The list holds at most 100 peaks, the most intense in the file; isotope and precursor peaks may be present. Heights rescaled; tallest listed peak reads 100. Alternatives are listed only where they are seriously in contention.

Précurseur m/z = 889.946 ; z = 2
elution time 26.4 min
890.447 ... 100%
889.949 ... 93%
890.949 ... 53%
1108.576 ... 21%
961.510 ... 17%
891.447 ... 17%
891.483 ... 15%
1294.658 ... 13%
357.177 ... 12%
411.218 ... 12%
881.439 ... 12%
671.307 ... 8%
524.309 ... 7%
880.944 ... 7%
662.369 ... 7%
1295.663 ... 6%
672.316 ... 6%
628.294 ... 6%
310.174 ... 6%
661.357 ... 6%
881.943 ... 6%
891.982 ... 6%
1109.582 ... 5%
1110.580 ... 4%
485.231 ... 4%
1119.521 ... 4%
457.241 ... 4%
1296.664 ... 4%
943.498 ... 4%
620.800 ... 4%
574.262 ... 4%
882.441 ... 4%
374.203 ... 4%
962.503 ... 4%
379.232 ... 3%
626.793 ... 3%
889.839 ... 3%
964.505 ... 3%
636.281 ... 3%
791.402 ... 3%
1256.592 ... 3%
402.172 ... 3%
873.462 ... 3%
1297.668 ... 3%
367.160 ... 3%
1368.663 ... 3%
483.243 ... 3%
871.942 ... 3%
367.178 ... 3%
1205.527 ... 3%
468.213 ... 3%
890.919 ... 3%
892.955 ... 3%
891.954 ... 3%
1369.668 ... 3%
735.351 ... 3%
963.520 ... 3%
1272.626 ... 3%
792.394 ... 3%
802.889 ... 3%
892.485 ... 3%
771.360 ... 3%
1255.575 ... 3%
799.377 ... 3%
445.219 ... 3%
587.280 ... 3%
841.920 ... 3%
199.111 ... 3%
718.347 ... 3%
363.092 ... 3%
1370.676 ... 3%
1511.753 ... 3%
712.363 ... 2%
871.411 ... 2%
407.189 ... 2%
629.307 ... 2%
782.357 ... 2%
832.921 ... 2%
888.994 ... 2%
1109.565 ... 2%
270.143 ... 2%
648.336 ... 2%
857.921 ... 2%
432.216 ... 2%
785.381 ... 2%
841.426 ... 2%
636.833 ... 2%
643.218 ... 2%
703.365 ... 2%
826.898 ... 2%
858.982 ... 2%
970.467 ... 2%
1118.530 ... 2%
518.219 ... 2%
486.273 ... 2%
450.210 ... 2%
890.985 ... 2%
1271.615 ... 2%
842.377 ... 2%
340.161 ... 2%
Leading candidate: PTASQWFATQHITYK
Confidence in the match: 0.99
Competing matches: -
PTMs: none
Chemical formula: C83H119N21O23
Calculated mass: 1777.8788 Da
Bond coverage: 11 of 14
Measured neutral mass: 1777.877 Da
Stretches of unproven order: A8-Q10, Y14-K15
What each peak is: y2 = 310.174 | y3 = 411.218 | y4 = 524.309 | y5 = 661.357 | y8 = 961.510 | y9 = 1108.576 | y10 = 1294.658 | y14 2+ = 841.426 | b2 = 199.111 | b3 = 270.143 | b4 = 357.177 | b5 = 485.231 | b6 = 671.307 | b10 = 1118.530 | b11 = 1255.575 | b11 2+ = 628.294 | b12 = 1368.663 | b13 2+ = 735.351 | y7-NH3 = 873.462 | y8-H2O = 943.498 | y14-NH3 2+ = 832.921 | b5-NH3 = 468.213 | b8-H2O = 871.411 | a5 = 457.241 | p-H2O 2+ = 880.944 | p-NH3 2+ = 881.439 | p 2+ = 889.949 | b6 isotope = 672.316 | p-NH3 2+ isotope = 881.943 | p-NH3 2+ 2nd isotope = 882.441 | p 2+ isotope = 890.447 | p 2+ 2nd isotope = 890.949 | p 2+ 3rd isotope = 891.447 | y9 isotope = 1109.582 | y9 2nd isotope = 1110.580 | y10 isotope = 1295.663 | y10 2nd isotope = 1296.664 | y10 3rd isotope = 1297.668 | b12 isotope = 1369.668 | b12 2nd isotope = 1370.676

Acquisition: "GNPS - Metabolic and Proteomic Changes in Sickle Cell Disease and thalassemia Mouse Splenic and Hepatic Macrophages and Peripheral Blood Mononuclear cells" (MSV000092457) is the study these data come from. Sample from Mus musculus. The sample: material: spleen macrophages; health: beta-thalassemia; genotype: Hbbth3/+ (heterozygous beta1/beta2 globin deletion). Digestion protease: trypsin. Acquisition was done on timsTOF Pro 2.